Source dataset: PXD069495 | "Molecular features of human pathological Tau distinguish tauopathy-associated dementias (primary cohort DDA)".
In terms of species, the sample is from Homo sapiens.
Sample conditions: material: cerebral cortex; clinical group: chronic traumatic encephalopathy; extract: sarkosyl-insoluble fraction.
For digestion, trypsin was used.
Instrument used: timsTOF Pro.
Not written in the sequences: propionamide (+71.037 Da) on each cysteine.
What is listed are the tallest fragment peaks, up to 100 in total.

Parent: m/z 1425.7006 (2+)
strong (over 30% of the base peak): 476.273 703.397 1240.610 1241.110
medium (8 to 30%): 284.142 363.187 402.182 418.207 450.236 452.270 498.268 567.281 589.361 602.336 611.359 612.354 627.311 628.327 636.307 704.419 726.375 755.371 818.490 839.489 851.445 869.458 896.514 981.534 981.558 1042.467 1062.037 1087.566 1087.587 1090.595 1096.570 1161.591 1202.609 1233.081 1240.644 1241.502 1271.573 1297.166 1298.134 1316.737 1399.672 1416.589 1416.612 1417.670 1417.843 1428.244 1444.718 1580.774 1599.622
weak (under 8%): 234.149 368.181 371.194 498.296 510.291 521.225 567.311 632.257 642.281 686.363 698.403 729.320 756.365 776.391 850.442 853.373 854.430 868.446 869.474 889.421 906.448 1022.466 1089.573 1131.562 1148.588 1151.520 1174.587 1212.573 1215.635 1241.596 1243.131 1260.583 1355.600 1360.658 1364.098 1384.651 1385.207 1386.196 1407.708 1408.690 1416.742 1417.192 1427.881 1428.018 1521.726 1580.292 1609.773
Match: EQIPWTLIDFYDNQPCINLIESK (99%)
PTMs: only the fixed ones
Matched intensity: 43%
Backbone bonds with an ion: 15 of 22
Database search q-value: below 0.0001
Protein's organism: Homo sapiens
Residues the ladder does not order: E1-Q2, P4-T6, F10-Y11, P15-I17, S22-K23
Fragment ions: 234.149 (y2), 363.187 (y3), 371.194 (b3), 402.182 (internal CIN), 450.236 (b4-H2O), 476.273 (y4), 498.268 (internal IPWT), 589.361 (y5), 611.359 (internal PWTLI), 636.307 (b5-H2O), 686.363 (y6-NH3), 703.397 (y6), 755.371 (b6), 850.442 (b7-H2O), 851.445 (b7-NH3), 868.446 (b7), 981.534 (b8), 1087.587 (y9), 1096.570 (b9), 1215.635 (y10), 1240.610 (y20 2+), 1241.110 (y20 2+ 13C), 1297.166 (y21 2+), 1417.192 (p-NH3 2+), 1444.718 (y12), 1521.726 (b12)